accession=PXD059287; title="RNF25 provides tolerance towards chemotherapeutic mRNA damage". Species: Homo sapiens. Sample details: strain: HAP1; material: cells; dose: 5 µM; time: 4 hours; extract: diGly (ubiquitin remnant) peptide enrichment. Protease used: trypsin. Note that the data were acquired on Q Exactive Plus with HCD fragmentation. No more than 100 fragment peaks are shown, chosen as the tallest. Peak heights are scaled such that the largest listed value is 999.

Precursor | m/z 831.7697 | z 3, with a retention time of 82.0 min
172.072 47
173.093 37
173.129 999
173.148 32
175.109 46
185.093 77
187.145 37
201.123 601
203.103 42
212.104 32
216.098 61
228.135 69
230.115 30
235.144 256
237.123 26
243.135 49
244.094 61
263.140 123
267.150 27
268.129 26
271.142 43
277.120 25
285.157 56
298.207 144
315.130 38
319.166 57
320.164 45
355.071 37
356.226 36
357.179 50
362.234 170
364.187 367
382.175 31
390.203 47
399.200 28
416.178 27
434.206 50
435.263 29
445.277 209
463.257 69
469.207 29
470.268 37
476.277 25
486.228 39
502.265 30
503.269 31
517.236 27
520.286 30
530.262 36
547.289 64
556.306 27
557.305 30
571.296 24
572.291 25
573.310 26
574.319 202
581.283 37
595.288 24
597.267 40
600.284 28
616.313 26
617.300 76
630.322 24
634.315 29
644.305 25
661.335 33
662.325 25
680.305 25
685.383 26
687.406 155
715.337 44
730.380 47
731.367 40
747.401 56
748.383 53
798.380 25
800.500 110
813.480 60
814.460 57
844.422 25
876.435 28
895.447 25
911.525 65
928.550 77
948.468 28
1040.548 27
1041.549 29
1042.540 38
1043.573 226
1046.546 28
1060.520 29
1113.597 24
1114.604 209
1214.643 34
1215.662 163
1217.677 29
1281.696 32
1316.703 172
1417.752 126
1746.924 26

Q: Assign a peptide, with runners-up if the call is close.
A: TVYVGNLNSQTTTADQLLEFFK[+4.0251] [99%]

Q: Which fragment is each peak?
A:
ion	m/z
internal-GN	172.072
internal-TA	173.093
a2	173.129
internal-TT-28	175.109
internal-TT-18	185.093
b2	201.123
internal-TT	203.103
internal-QT-18	212.104
internal-SQ	216.098
internal-NL	228.135
internal-QT	230.115
internal-VY-28	235.144
internal-LE	243.135
internal-DQ	244.094
internal-VY	263.140
internal-VGN	271.142
internal-EF	277.120
internal-GNL	285.157
y2	298.207
internal-ADQ	315.130
internal-DQL	357.179
b3	364.187
internal-LEF	390.203
internal-GNLN	399.200
internal-TADQ	416.178
internal-YVGN	434.206
a4	435.263
y3	445.277
b4	463.257
b5-18	502.265
b5	520.286
y4-18	556.306
y4	574.319
b6-18	616.313
b6-17	617.300
b6	634.315
y5	687.406
b7-17	730.380
b7	747.401
y6	800.500
b8-17	844.422
y7-17	911.525
y7	928.550
b9	948.468
y8	1043.573
y9	1114.604
y10	1215.662
y11	1316.703
y12	1417.752

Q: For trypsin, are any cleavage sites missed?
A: None were missed.

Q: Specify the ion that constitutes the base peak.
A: Assignment for m/z 173.129: a2, i.e. the first 2 residues (TV), charge 1+, minus CO.

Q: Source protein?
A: Splicing regulatory glutamine/lysine-rich protein 1 (SREK1, Q8WXA9), residues 67 to 88.

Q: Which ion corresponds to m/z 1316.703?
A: Ion: y11. m/z: 1316.703. Corresponds to the last 11 residues (TTADQLLEFFK), charge 1+.